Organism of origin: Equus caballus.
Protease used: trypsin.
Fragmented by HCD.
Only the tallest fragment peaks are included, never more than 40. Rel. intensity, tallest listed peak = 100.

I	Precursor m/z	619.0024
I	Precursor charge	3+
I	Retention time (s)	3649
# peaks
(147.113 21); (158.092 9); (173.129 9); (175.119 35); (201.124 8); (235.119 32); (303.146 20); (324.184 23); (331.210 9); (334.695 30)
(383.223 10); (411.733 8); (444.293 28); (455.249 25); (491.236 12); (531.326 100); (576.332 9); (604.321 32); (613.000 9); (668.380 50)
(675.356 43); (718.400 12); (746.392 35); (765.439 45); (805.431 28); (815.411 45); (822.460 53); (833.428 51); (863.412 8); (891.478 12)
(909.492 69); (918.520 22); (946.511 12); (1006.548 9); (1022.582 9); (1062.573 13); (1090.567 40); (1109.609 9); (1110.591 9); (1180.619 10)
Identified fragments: y1 = 175.119, y3 = 331.210, y4 = 444.293, y5 = 531.326, y6 = 668.380, y6++ = 334.695, y7 = 765.439, y7++ = 383.223, y8 = 822.460, y8++ = 411.733, y9 = 909.492, y9++ = 455.249, y10 = 1022.582, y11 = 1109.609, b4 = 491.236, b5 = 604.321, b6 = 675.356, b7 = 746.392, b8 = 833.428, b9 = 946.511, b11 = 1090.567, y1-NH3 = 158.092, y8-NH3 = 805.431, y9-H2O = 891.478, b2-NH3 = 303.146, b8-H2O = 815.411, a7 = 718.400, a9 = 918.520, a11 = 1062.573, prec-H2O+++ = 613.000, internal SL-CO = 173.129, internal SL = 201.124, internal PH = 235.119
Assignment: YRGNLAASLSGPHSIVGR (confidence 0.99)
Mods: none
Theoretical neutral mass: 1853.9860 Da
Precursor error: -0.4 ppm
Explained intensity: 91%
Cleavages seen: 13 of 17
Source protein: Superoxide dismutase [Cu-Zn] (SOD3, A0A9L0SUY6)
Location: 215-232
Organism: Equus caballus
Stretches of unproven order: Y1-N4, V16-G17